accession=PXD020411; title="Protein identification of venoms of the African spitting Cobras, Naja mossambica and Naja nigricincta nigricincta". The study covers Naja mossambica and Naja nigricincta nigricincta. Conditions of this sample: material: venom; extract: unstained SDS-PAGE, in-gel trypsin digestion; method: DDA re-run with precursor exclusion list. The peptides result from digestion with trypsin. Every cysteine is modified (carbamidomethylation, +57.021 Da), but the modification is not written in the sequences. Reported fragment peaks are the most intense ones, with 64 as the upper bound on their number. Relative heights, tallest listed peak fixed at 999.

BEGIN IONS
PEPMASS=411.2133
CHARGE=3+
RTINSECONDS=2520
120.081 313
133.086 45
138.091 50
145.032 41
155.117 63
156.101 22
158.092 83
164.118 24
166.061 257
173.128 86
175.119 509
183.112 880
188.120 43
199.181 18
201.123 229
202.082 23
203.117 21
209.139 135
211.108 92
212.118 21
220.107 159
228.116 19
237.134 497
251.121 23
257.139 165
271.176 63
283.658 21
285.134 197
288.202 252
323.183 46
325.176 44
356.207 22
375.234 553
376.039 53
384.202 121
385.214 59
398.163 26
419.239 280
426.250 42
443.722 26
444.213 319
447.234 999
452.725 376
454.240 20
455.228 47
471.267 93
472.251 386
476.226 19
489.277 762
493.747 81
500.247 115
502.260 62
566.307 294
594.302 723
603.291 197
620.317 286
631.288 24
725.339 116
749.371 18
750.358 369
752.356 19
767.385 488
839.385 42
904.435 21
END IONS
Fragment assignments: 175.119 -> y1, 288.202 -> y2, 375.234 -> y3, 188.120 -> y3^2+, 489.277 -> y4, 620.317 -> y5, 767.385 -> y6, 904.435 -> y7, 452.725 -> y7^2+, 502.260 -> y8^2+, 158.092 -> y1-17, 271.176 -> y2-17, 471.267 -> y4-18, 472.251 -> y4-17, 603.291 -> y5-17, 749.371 -> y6-18, 750.358 -> y6-17, 443.722 -> y7-18^2+, 444.213 -> y7-17^2+, 493.747 -> y8-17^2+, 211.108 -> b2-18, 447.234 -> b4-18, 594.302 -> b5-18, 725.339 -> b6-18, 839.385 -> b7-18, 201.123 -> a2, 202.082 -> internal-NS, 209.139 -> internal-VH-28, 237.134 -> internal-VH, 257.139 -> internal-HF-28, 285.134 -> internal-HF, 384.202 -> internal-VHF, 120.081 -> imm F
Proposed sequence: EVVHFMNSLR
Assignment confidence: high
Modifications: none
Molecular formula: C54H86N16O15S
Theoretical neutral mass: 1230.6179 Da
Error: +0.1 ppm
Explained intensity: 75%
Bond coverage: 8 of 9
Peptide ends: one end was not made by the enzyme
Order not fixed by the main ion series: E1-V2